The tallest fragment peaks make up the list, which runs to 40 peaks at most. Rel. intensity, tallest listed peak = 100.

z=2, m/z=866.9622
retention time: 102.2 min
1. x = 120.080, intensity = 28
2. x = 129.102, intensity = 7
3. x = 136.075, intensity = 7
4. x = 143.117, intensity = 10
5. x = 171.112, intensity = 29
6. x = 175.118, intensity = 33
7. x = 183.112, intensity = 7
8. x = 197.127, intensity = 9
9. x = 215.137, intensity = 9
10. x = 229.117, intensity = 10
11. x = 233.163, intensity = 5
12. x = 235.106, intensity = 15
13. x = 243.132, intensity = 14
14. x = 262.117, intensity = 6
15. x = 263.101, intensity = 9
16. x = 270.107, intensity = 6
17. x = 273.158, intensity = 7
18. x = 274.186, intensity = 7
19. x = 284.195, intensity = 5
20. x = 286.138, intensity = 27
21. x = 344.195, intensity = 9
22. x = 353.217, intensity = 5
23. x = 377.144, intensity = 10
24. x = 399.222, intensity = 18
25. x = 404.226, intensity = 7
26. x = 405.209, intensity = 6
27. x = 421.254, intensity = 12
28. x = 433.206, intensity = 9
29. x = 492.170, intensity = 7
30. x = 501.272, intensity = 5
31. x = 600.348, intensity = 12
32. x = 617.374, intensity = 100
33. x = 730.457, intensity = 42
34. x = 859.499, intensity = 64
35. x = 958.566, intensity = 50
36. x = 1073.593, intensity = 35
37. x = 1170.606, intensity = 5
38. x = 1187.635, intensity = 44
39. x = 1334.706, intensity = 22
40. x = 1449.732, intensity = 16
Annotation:
ion	m/z
y1	175.118
y2	274.186
y3	421.254
y5	617.374
y6	730.457
y7	859.499
y8	958.566
y9	1073.593
y10	1187.635
y11	1334.706
y12	1449.732
b2	171.112
b3	284.195
b4	399.222
y3-NH3	404.226
y5-NH3	600.348
y10-NH3	1170.606
a2	143.117
PV internal	197.127
EI-CO internal	215.137
LD internal	229.117
DF-CO internal	235.106
EI internal	243.132
FN internal	262.117
DF internal	263.101
GLD internal	286.138
PVF internal	344.195
DFN internal	377.144
GLDF internal	433.206
DFND internal	492.170
imm(F)	120.080
Sequence: IGLDFNDVEIPVFVR (confidence 0.99)
Theoretical neutral mass: 1731.9196 Da; Precursor mass error: -5.6 ppm; Backbone bonds with an ion: 12 of 14; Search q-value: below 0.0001; Organism: Nitrospira moscoviensis; Measured neutral mass: 1731.910 Da; Stretches of unproven order: I1-G2, P11-V12

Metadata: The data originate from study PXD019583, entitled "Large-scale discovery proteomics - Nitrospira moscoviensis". Source species: Nitrospira moscoviensis. Recorded for this sample: run type: fraction series; strain: M-1; genome: NZ_CP011801.1; material: cells; medium: NOB mineral salts medium with nitrite; setting: membrane bioreactor, steady state; extract: soluble protein fraction, high pH reversed-phase fractionated; fraction: high pH fraction 6. Digestion of the proteins employed trypsin. What were the spectra measured on? Q Exactive.